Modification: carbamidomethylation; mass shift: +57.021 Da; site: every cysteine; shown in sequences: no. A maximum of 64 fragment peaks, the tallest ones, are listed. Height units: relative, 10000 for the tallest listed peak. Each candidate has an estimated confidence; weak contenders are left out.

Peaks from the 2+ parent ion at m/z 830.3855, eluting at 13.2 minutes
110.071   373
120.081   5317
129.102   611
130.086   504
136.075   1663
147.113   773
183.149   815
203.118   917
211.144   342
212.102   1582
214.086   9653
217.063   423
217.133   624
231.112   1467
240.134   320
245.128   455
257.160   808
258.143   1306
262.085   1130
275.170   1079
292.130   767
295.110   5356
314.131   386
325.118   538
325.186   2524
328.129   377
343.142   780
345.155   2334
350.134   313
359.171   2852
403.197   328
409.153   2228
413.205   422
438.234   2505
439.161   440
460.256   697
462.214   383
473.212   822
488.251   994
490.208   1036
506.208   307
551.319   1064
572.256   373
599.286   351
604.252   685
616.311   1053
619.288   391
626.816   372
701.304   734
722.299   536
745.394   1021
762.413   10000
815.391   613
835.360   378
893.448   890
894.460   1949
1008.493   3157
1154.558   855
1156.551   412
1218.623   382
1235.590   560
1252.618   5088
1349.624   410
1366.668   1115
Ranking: {"FM(+15.99)NPFNMPNLYQK": 0.99}
Elemental formula: C76H110N18O20S2
Theoretical neutral mass: 1658.7585 Da
Intensity explained: 56%
Cleavages seen: 9 of 12
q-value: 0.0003
Fragment ions:
Imm-F: 120.081
y1-18: 129.102
y1-17: 130.086
Imm-Y: 136.075
y1: 147.113
b2-64: 231.112
y2-18: 257.160
y2-17: 258.143
y2: 275.170
b2: 295.110
internal PNL: 325.186
internal NMP: 343.142
b3-64: 345.155
internal NPF: 359.171
b3: 409.153
y3: 438.234
internal NPFN: 473.212
internal PNLY: 488.251
internal PFNM: 490.208
b4: 506.208
y4: 551.319
internal PNLYQ: 616.311
internal PFNMPN: 701.304
y6: 762.413
y7: 893.448
y9: 1154.558

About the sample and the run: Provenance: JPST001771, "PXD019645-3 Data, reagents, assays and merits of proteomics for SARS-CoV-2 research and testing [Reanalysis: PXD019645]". Sample conditions: material: cells. Proteolysis: trypsin. These spectra were measured on Orbitrap Fusion Lumos.